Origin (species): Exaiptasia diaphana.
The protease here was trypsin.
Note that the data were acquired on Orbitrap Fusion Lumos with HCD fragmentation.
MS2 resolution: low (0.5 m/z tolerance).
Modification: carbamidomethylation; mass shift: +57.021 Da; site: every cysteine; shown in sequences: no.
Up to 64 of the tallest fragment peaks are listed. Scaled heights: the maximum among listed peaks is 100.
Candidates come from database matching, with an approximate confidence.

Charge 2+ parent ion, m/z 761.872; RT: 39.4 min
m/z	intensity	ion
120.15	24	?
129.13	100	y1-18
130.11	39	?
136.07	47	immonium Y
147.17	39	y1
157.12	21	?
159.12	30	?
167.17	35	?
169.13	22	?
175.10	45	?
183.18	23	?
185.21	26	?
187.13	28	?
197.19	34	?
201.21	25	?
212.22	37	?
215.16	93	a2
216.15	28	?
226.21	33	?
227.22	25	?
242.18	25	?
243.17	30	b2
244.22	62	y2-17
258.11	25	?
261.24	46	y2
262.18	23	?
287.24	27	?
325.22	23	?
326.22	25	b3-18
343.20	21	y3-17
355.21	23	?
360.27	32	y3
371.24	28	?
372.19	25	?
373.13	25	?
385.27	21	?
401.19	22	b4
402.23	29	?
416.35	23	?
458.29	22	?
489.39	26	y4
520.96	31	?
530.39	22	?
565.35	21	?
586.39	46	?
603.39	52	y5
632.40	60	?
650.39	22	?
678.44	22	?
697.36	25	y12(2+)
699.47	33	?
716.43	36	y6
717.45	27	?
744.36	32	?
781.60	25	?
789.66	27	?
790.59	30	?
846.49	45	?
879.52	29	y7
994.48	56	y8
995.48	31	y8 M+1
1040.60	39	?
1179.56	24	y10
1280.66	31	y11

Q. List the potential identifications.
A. EITGQDYINEVNK (firm)

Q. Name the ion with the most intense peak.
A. The peak at m/z 129.13 is the ion y1-18, which here means the last residue (K), charge 1+ after loss of water.

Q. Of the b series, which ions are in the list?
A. b2 and b4.

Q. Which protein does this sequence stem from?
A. Phosducin domain-containing protein (A0A913X168), residues 97 to 109.